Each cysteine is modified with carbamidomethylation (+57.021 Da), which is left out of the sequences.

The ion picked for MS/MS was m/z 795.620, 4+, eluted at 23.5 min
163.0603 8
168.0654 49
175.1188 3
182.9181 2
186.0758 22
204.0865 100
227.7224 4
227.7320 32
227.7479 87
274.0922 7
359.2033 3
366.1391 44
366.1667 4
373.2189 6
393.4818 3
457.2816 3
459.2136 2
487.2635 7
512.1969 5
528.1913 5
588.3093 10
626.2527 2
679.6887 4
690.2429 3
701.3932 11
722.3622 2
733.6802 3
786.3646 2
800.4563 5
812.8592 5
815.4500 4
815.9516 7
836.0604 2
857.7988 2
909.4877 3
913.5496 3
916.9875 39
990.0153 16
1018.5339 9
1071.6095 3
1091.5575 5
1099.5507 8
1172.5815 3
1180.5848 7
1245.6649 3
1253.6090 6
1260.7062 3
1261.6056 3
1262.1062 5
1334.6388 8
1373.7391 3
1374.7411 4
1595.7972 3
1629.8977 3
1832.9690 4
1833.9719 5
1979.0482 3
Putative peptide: GKANSTGTLVITNPTR carrying about 1550 Da of N-glycan of unsettled composition, good
Peak labels:
163.0603 8 ?
168.0654 49 HexNAc-2H2O
175.1188 3 y1
182.9181 2 ?
186.0758 22 HexNAc-H2O
204.0865 100 HexNAc
227.7224 4 ?
227.7320 32 ?
227.7479 87 ?
274.0922 7 ?
359.2033 3 ?
366.1391 44 HexHexNAc
366.1667 4 ?
373.2189 6 y3
393.4818 3 ?
457.2816 3 y8++
459.2136 2 ?
487.2635 7 y4
512.1969 5 HexHexNAcFuc
528.1913 5 Hex2HexNAc
588.3093 10 y5
626.2527 2 ?
679.6887 4 ?
690.2429 3 ?
701.3932 11 y6
722.3622 2 ?
733.6802 3 ?
786.3646 2 ?
800.4563 5 y7
812.8592 5 ?
815.4500 4 Y0++
815.9516 7 Y0++ isotope
836.0604 2 ?
857.7988 2 ?
909.4877 3 ?
913.5496 3 y8
916.9875 39 Y1++
990.0153 16 Y1+Fuc++
1018.5339 9 Y2++
1071.6095 3 y10
1091.5575 5 Y2+Fuc++
1099.5507 8 Y3++
1172.5815 3 ?
1180.5848 7 Y4++
1245.6649 3 ?
1253.6090 6 ?
1260.7062 3 ?
1261.6056 3 Y5++
1262.1062 5 Y5++ isotope
1334.6388 8 ?
1373.7391 3 y13
1374.7411 4 y13 isotope
1595.7972 3 ?
1629.8977 3 Y0
1832.9690 4 Y1
1833.9719 5 Y1 isotope
1979.0482 3 Y1+Fuc

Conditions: Digestion protease: trypsin. The technique used to fragment the peptides was HCD.